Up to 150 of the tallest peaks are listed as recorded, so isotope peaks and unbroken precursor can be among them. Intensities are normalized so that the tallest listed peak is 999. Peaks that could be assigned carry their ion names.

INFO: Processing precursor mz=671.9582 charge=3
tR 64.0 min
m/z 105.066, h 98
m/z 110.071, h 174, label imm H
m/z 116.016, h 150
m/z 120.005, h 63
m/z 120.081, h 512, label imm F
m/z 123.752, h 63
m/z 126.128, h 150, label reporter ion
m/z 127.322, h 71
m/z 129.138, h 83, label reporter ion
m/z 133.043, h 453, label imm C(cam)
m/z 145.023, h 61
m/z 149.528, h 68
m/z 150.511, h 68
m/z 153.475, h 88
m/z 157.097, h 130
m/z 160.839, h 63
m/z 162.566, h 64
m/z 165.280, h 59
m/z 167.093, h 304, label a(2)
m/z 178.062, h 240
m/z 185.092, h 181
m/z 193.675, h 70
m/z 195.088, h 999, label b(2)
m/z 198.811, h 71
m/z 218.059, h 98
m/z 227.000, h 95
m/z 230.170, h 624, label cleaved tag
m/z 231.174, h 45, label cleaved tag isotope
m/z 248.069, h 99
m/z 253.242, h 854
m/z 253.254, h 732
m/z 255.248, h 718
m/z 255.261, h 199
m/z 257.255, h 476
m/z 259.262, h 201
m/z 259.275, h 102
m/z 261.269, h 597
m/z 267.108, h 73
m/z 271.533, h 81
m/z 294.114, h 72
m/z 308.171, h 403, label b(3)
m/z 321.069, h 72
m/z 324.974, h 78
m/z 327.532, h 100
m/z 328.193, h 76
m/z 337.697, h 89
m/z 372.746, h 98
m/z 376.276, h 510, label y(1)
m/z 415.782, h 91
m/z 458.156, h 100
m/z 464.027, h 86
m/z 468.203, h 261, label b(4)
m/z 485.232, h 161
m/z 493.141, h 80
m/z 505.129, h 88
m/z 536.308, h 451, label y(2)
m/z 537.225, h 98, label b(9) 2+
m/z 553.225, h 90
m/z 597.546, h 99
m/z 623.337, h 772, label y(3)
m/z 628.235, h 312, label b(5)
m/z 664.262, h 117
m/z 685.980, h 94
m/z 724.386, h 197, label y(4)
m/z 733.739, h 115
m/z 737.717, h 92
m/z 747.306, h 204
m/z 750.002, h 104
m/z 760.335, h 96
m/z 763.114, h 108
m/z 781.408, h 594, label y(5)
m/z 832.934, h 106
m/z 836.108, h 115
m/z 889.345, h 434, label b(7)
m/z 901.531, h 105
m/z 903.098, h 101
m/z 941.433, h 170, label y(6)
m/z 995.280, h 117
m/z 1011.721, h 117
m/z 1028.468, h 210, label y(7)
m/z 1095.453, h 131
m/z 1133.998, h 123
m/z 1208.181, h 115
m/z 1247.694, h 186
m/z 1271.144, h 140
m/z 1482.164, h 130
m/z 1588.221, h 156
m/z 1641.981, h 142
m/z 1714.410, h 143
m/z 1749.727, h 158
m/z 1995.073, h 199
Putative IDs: {"GHLC(cam)C(cam)FNPSC(cam)GTSC(cam)K(tmt)": 0.99}
Error: -0.0 ppm
Explained intensity: 42%
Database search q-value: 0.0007
From protein: WAP domain-containing protein (MGAL_10B019187, A0A8B6G479)
Protein positions: 1230-1244
Residues the ladder does not order: G1-H2, F6-N7

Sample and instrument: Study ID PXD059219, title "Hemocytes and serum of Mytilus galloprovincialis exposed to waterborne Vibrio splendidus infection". Sample species: Mytilus galloprovincialis. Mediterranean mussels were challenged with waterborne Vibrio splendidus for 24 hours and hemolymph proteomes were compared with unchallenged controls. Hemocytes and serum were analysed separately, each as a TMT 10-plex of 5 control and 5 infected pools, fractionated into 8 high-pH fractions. Recorded for this sample: run type: fraction series; material: hemocytes; tmt mix: 5 control and 5 Vibrio splendidus infected pools; fraction: high pH fraction 5. The peptides result from digestion with trypsin. Recorded on LTQ Orbitrap Elite.